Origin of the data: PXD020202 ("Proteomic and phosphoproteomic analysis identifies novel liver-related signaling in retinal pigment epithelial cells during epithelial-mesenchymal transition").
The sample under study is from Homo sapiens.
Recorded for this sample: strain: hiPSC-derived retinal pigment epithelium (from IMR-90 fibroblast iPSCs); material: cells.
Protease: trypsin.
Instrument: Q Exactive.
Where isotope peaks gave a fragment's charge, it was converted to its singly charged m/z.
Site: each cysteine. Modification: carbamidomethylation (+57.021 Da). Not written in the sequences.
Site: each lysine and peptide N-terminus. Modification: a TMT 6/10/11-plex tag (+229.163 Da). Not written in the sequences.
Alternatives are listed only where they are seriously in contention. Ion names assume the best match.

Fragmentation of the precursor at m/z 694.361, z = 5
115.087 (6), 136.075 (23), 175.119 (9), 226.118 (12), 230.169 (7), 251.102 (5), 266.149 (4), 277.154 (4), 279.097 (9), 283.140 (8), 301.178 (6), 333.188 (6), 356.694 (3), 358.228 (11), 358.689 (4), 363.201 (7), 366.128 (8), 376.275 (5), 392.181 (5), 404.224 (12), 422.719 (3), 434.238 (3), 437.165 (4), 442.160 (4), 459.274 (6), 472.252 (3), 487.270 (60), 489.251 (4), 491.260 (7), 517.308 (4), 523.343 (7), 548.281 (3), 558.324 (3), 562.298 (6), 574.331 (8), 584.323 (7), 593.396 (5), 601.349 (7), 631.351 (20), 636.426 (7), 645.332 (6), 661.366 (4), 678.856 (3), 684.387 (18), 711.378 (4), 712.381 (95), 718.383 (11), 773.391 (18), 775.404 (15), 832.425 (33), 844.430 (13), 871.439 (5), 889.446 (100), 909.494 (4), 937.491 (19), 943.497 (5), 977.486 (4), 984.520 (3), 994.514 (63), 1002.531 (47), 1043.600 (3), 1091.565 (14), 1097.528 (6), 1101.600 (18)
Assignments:
175.119: y1 +R
333.188: y3 +SA
404.224: y4 +A
517.308: y5 +L
574.331: y6 +G
631.351: y7 +G
718.383: y8 +S
775.404: y9 +G
832.425: y10 +G
889.446: y11 +G
1002.531: y12 +I
1101.600: y13 +V
358.228: b1 +Q
487.270: b2 +E
584.323: b3 +P
712.381: b4 +Q
937.491: b6 +PQ
994.514: b7 +G
1091.565: b8 +P
871.439: y11-H2O
984.520: y12-H2O
977.486: b7-NH3
459.274: a2
684.387: a4
909.494: a6
226.118: internal-PQ
251.102: internal-SY
266.149: internal-PPA
277.154: internal-YL
279.097: internal-YD
283.140: internal-PQG
363.201: internal-PPPA
366.128: internal-SYD
392.181: internal-DYL
434.238: internal-PPPAA
437.165: internal-ASYD
442.160: internal-YDY
491.260: internal-PPPAAG
136.075: imm Y
230.169: cleaved tag
Call: QEPQPQGPPPAAGAVASYDYLVIGGGSGGLASAR - firm, 99%
Chemical formula: C150[13C]4H240N41[15N]O49 | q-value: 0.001 | Protein: Glutathione reductase, mitochondrial (GSR, P00390) | Protein's organism: Homo sapiens | Observed mass: 3466.769 Da | Order not fixed by the main ion series: P5-Q6, P9-L21, S32-A33